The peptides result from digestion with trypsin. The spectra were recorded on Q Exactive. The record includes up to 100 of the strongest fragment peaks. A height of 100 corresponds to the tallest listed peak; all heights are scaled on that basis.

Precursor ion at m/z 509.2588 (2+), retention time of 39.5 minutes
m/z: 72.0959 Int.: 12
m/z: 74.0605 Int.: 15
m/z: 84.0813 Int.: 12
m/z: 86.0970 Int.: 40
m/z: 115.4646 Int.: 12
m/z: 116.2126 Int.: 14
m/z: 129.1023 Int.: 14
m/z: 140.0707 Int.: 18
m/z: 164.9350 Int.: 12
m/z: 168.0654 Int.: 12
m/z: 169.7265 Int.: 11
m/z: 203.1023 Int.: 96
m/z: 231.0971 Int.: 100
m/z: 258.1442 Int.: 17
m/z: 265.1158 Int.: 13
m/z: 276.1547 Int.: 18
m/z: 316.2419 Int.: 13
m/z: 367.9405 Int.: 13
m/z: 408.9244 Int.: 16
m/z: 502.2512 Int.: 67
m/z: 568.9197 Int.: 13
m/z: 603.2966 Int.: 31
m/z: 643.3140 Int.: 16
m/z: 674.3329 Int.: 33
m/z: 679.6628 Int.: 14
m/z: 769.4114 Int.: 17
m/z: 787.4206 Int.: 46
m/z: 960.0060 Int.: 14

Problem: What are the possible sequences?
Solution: TEIATPEEK
Probability: 0.99

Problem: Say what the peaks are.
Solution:
- b(2), 231.0971
- a(2), 203.1023
- y(4), 502.2512
- y(7), 787.4206
- Imm-L/I, 86.0970
- y(6), 674.3329
- y(5), 603.2966
- y(2), 276.1547
- y(2)-H2O, 258.1442
- y(7)-H2O, 769.4114
- a(1), 74.0605
- y(1)-H2O, 129.1023
- Imm-K-NH3, 84.0813

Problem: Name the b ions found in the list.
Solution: b2.

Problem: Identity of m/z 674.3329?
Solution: That's y(6) at m/z 674.3329, in other words the last 6 residues (ATPEEK), charge 1+.

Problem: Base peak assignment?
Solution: What appears at m/z 231.0971 is b(2), namely the first 2 residues (TE), charge 1+.